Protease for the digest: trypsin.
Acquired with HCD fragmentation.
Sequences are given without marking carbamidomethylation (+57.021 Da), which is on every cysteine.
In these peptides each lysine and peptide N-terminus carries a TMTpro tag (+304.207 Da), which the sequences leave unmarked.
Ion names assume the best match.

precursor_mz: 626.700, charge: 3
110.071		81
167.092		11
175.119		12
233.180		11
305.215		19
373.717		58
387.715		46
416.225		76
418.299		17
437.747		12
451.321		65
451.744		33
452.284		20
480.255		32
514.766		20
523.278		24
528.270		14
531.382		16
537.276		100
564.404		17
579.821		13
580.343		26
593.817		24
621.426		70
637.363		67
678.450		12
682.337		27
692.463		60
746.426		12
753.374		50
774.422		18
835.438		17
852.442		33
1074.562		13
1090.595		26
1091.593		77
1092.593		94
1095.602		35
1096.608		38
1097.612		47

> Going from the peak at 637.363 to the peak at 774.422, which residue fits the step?
Spacing 137.059 -> histidine (H), residue mass 137.059.

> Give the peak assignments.
110.071 is immonium H | 305.215 is tag ion | 387.715 is b4++ | 416.225 is b5++ | 451.321 is y1+ | 451.744 is b6++ | 452.284 is b1+ | 480.255 is b7++ | 528.270 is b8-H2O++ | 537.276 is b8++ | 564.404 is y2+ | 580.343 is b2+ | 593.817 is b9++ | 621.426 is y3+ | 637.363 is b3+ | 692.463 is y4+ | 746.426 is a4+ | 774.422 is b4+

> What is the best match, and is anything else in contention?
FQGHGAGNLAGLK - very high

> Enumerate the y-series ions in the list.
y1, y2, y3 and y4.

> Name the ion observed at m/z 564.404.
The ion at m/z 564.404 is y2+, corresponding to the last 2 residues (LK), charge 1+.

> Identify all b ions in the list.
b1, b2, b3, b4, b5, b6, b7, b8 and b9.